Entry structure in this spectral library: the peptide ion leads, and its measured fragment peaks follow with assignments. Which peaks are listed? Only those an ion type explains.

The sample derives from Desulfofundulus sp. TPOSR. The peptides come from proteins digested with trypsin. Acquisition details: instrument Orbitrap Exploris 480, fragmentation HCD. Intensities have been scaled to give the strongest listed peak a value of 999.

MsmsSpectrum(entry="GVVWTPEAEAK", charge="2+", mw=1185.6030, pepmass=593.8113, mz=[129.10, 147.11, 157.10, 159.09, 199.11, 218.15, 227.10, 256.17, 258.16, 260.14, 286.16, 288.14, 298.14, 322.67, 329.18, 347.20, 364.19, 387.21, 399.19, 418.23, 427.18, 442.25, 457.23, 498.22, 506.76, 515.30, 525.28, 543.30, 547.28, 626.32, 644.33, 727.36, 745.38, 913.45, 931.46, 1030.53], I=[278, 23, 329, 253, 22, 77, 41, 223, 85, 22, 157, 62, 37, 52, 24, 31, 61, 46, 24, 107, 110, 81, 36, 51, 99, 22, 25, 48, 31, 27, 999, 36, 758, 85, 683, 142], ion=["a2", "y1", "b2", "immonium W", "internal TP", "y2", "internal PE", "b3", "internal VW-CO", "internal WT-CO", "internal VW", "internal WT", "internal PEA", "y6^2+", "y3-H2O", "y3", "y7-H2O^2+", "internal VWT", "internal TPEA", "y4", "internal PEAE", "b4", "y8-H2O^2+", "internal PEAEA", "y9-H2O^2+", "a5", "b5-H2O", "b5", "y5", "y6-H2O", "y6", "y7-H2O", "y7", "y8-H2O", "y8", "y9"])
How sure: 99%

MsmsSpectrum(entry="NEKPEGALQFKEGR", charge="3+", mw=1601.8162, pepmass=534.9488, mz=[101.07, 102.06, 175.12, 216.10, 232.14, 244.09, 355.16, 411.22, 453.92, 454.26, 489.28, 503.28, 567.80, 607.81, 616.33, 636.35, 680.38, 726.35, 735.89, 744.90, 764.41, 839.43, 1005.56], I=[65, 53, 144, 128, 85, 91, 100, 63, 98, 129, 90, 67, 116, 76, 999, 295, 128, 122, 154, 83, 210, 56, 156], ion=["immonium Q", "immonium E", "y1", "a2", "y2", "b2", "b3-NH3", "y11^3+", "y12^3+", "y12^3+ 13C", "y4", "y9^2+", "y10^2+", "y11-NH3^2+", "y11^2+", "y5", "y12^2+", "b7", "y13-H2O^2+", "y13^2+", "y6", "b8", "y9"])
How sure: 99%

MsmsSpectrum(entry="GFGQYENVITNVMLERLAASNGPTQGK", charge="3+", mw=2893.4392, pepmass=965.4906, mz=[101.07, 120.08, 129.10, 136.08, 158.09, 177.10, 186.09, 204.13, 205.10, 262.12, 315.17, 349.15, 372.17, 390.18, 407.16, 525.25, 530.30, 536.22, 553.25, 587.32, 682.29, 701.36, 779.30, 786.91, 787.41, 788.39, 836.44, 859.43, 878.38, 893.47, 895.40, 930.47, 944.00, 959.82, 991.52, 992.04, 1000.54, 1043.55, 1050.08, 1098.57, 1107.10, 1163.11, 1171.62, 1199.66, 1244.64, 1253.15, 1345.69], I=[74, 155, 80, 69, 102, 373, 302, 56, 317, 110, 58, 83, 78, 205, 69, 56, 96, 66, 100, 145, 77, 73, 78, 102, 152, 176, 87, 189, 109, 238, 92, 87, 707, 58, 54, 118, 999, 67, 367, 85, 707, 154, 666, 65, 108, 614, 100], ion=["immonium Q", "immonium F", "y1-H2O", "immonium Y", "internal GQ-CO", "a2", "internal GQ", "y2", "b2", "b3", "y3-NH3", "internal GQY", "b4-H2O", "b4", "internal YEN", "a5", "y5", "b5-NH3", "b5", "y6", "b6", "y7", "b7-NH3", "y15^2+", "y15^2+ 13C", "y8", "y16^2+", "y9", "b8-NH3", "y17^2+", "b8", "y10", "y18^2+", "precursor-NH3^3+", "y19-H2O^2+", "y19-NH3^2+", "y19^2+", "y11", "y20^2+", "y21-NH3^2+", "y21^2+", "y22-NH3^2+", "y22^2+", "y12", "y23-NH3^2+", "y23^2+", "y25^2+"])
How sure: 99%

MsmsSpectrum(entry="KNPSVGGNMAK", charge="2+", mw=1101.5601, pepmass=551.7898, mz=[101.11, 104.05, 129.10, 130.09, 147.11, 184.11, 212.10, 218.15, 225.14, 226.12, 243.15, 349.19, 430.72, 463.24, 487.74, 512.25, 520.26, 542.79, 543.27, 577.28, 676.35, 746.35, 754.39, 763.38, 842.42, 843.41, 860.43, 885.43, 956.47, 957.45, 974.48], I=[41, 31, 784, 32, 72, 41, 36, 64, 29, 172, 133, 17, 143, 16, 22, 26, 34, 26, 55, 198, 104, 19, 55, 123, 37, 55, 999, 27, 41, 26, 169], ion=["a1", "immonium M", "y1-H2O", "y1-NH3", "y1", "internal NP-CO", "internal NP", "y2", "b2-H2O", "b2-NH3", "b2", "y3", "y9^2+", "y4", "y10^2+", "internal PSVGGN", "y5", "precursor-H2O^2+", "precursor-NH3^2+", "y6", "y7", "y8-NH3", "b8", "y8", "y9-H2O", "y9-NH3", "y9", "b9", "b10", "y10-NH3", "y10"])
How sure: 99%

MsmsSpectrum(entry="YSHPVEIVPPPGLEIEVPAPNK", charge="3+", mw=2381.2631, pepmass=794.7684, mz=[102.06, 129.10, 136.08, 171.11, 358.21, 388.16, 526.30, 591.32, 625.37, 632.35, 680.88, 713.32, 729.41, 754.41, 826.41, 907.47, 925.49, 996.53, 1263.71], I=[102, 253, 271, 132, 388, 168, 521, 139, 139, 92, 570, 160, 939, 146, 461, 180, 999, 124, 378], ion=["immonium E", "y1-H2O", "immonium Y", "internal GL", "y3", "b3", "y5", "internal PPPGLE", "y6", "y12^2+", "y13^2+", "b6", "y14^2+", "y7", "b7", "b8-H2O", "b8", "y9", "y12"])
How sure: 99%